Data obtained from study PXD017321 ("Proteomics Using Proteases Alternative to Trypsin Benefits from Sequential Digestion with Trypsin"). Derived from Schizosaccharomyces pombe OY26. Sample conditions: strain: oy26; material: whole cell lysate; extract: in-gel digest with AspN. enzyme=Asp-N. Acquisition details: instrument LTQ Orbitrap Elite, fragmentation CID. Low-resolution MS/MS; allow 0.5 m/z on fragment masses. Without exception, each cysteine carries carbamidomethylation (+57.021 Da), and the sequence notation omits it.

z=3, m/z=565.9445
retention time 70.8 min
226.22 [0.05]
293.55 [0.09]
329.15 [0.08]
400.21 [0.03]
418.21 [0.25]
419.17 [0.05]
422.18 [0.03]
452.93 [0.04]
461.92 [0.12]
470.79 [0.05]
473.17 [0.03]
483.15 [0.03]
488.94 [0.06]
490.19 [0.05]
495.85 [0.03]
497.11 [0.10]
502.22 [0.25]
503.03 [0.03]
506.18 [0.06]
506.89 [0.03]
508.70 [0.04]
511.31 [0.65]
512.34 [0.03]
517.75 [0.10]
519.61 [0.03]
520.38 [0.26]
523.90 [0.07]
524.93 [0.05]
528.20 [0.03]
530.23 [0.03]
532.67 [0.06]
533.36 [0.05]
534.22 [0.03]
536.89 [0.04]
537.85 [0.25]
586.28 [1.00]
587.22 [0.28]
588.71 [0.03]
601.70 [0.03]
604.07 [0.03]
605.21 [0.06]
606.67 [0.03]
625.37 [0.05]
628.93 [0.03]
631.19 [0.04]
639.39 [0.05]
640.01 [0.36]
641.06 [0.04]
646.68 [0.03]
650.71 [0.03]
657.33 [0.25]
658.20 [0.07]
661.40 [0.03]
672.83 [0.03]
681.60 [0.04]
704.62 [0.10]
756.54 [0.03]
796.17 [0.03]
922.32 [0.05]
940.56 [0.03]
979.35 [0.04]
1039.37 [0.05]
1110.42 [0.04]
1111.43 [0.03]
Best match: DRMMATFSVAPAPKSS
Estimated probability: 99%
Calculated mass: 1694.8120 Da
Precursor error: -0.2 ppm
Backbone bonds with an ion: 7 of 15
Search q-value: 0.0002
Protein: Tubulin beta chain (nda3, P05219)
Protein's organism: Schizosaccharomyces pombe
Observed mass: 1694.812 Da
Fragment matches: 586.28 (y6), 511.31 (b9-H2O^2), 640.01 (b12^2), 520.38 (b9^2), 502.22 (b14^3), 418.21 (y4), 657.33 (y7), 461.92 (b8-H2O^2), 293.55 (y6^2), 329.15 (y7^2), 658.20 (y7 M+1), 605.21 (b5), 470.79 (b8^2), 922.32 (b8-H2O), 1039.37 (b9), 419.17 (y4 M+1), 1110.42 (b10), 1111.43 (b10 M+1), 400.21 (y4-H2O), 422.18 (y9^2)